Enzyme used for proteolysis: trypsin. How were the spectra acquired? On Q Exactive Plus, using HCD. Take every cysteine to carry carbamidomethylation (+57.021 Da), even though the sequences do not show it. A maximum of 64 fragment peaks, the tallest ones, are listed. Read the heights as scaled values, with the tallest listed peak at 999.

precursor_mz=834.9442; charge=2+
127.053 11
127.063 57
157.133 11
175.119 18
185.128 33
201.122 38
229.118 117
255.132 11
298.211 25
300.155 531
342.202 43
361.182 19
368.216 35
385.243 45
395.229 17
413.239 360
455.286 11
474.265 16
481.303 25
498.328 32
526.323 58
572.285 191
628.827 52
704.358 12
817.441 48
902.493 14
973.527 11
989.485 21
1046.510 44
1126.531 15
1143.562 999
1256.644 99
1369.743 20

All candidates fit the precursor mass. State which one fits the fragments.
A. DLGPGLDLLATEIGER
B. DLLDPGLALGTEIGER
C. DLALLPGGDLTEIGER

Choice C, DLALLPGGDLTEIGER. Series b and y, matched ions: 5 for A, 6 for B and 15 for C.

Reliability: 99%
Ion assignments: 157.133 -> internal LA-28 | 175.119 -> y1 | 185.128 -> internal LA | 201.122 -> a2 | 229.118 -> b2 | 298.211 -> internal LAL | 300.155 -> b3 | 361.182 -> y3 | 385.243 -> a4 | 395.229 -> b4-18 | 413.239 -> b4 | 474.265 -> y4 | 498.328 -> a5 | 526.323 -> b5 | 572.285 -> y11^2+ | 628.827 -> y12^2+ | 704.358 -> y6 | 817.441 -> y7 | 989.485 -> y9 | 1046.510 -> y10 | 1126.531 -> y11-17 | 1143.562 -> y11 | 1256.644 -> y12